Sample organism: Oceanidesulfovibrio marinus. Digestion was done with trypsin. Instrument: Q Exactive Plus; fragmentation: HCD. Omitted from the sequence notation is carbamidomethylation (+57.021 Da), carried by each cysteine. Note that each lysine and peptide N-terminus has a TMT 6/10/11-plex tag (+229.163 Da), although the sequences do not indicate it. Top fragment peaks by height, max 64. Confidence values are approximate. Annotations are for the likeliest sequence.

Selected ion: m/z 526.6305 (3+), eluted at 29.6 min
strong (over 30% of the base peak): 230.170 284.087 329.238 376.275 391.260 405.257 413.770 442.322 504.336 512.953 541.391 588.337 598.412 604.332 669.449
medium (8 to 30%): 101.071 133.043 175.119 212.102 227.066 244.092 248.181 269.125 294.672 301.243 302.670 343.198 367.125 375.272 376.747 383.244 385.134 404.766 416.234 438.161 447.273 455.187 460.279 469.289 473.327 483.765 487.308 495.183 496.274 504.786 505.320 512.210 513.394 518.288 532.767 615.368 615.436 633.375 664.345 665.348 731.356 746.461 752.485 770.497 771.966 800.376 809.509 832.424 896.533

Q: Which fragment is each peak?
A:
y1: 376.275
y2: 504.336
y3: 633.375
y4: 746.461
b1: 329.238
b2: 460.279
b3: 588.337
b5: 832.424
y2-NH3: 487.308
y3-H2O: 615.368
a1: 301.243
imm. Q: 101.071
whole tag: 230.170

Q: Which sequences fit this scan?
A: VMQPM(ox)LEQK (99%)